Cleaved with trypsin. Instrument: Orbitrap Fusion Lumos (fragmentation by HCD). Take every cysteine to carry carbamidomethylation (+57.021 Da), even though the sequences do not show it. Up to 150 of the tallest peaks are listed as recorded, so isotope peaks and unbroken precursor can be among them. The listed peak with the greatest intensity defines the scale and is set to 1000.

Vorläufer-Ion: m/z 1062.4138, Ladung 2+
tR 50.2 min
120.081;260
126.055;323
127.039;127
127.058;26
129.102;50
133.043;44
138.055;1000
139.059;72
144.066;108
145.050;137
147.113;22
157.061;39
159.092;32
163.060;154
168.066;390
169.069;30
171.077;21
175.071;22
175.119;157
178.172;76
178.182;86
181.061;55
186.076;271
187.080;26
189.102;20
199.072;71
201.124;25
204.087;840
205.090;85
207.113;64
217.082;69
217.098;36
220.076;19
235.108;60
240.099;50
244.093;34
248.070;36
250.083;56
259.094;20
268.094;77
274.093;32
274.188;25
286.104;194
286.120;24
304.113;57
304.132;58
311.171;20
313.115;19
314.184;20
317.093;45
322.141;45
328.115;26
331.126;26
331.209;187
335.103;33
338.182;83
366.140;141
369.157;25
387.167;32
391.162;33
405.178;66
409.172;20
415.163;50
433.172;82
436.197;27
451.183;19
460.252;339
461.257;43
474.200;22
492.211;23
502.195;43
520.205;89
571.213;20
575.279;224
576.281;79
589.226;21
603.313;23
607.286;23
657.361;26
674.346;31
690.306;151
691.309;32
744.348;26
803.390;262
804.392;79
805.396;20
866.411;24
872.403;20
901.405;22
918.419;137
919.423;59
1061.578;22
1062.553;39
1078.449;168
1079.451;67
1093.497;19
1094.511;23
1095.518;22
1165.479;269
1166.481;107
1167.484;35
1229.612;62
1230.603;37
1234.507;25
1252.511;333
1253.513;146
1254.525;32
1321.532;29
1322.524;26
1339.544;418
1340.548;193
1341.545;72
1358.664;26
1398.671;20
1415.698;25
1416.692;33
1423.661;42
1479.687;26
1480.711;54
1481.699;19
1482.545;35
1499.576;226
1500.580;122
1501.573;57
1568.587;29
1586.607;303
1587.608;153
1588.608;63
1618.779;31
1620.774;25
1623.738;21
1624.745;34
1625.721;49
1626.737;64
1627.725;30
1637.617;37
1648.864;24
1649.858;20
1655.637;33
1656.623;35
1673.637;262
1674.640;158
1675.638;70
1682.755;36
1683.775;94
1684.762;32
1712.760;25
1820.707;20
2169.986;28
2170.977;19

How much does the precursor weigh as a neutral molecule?
The calculation (m/z − 1.00728) × 2 returns 2122.813 Da.

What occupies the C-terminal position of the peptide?
Residue: arginine (R).

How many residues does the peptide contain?
Its length is 19 residues.

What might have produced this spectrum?
ESSFSSCSSSCDLDDEGVR (firm)

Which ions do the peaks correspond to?
y1 (175.119) | y2 (274.188) | y3 (331.209) | y4 (460.252) | y5 (575.279) | y6 (690.306) | y7 (803.390) | y8 (918.419) | y9 (1078.449) | y10 (1165.479) | y11 (1252.511) | y12 (1339.544) | y13 (1499.576) | y14 (1586.607) | y15 (1673.637) | y16 (1820.707) | b2 (217.082) | b3 (304.113) | b4 (451.183) | y3-NH3 (314.184) | y11-H2O (1234.507) | y12-H2O (1321.532) | y13-NH3 (1482.545) | y14-H2O (1568.587) | y15-H2O (1655.637) | b2-H2O (199.072) | b3-H2O (286.104) | b4-H2O (433.172) | b5-H2O (520.205) | internal SS-H2O (157.061) | internal SS (175.071) | internal SF-CO (207.113) | internal SF-H2O (217.098) | internal SC-CO (220.076) | internal SF (235.108) | internal SC (248.070) | internal SSF-H2O (304.132) | internal SSC-H2O (317.093) | internal SSF (322.141) | internal SSC (335.103) | internal SSFS (409.172) | imm(F) (120.081) | imm(C(cam)) (133.043) | y4 isotope (461.257) | y5 isotope (576.281) | y6 isotope (691.309) | y7 isotope (804.392) | y7 2nd isotope (805.396) | y8 isotope (919.423) | y9 isotope (1079.451) | y10 isotope (1166.481) | y10 2nd isotope (1167.484) | y11 isotope (1253.513) | y11 2nd isotope (1254.525) | y12-H2O isotope (1322.524) | y12 isotope (1340.548) | y12 2nd isotope (1341.545) | y13 isotope (1500.580) | y13 2nd isotope (1501.573) | y14 isotope (1587.608) | y14 2nd isotope (1588.608) | y15 isotope (1674.640) | y15 2nd isotope (1675.638)

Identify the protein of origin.
Leucine carboxyl methyltransferase 1 (Lcmt1, A2RTH5, Mus musculus), residues 7 to 25.

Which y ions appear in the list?
y1, y2, y3, y4, y5, y6, y7, y8, y9, y10, y11, y12, y13, y14, y15 and y16.

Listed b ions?
b2, b3 and b4.

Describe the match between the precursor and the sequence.
+3.5 ppm, based on a calculated m/z of 1062.4100.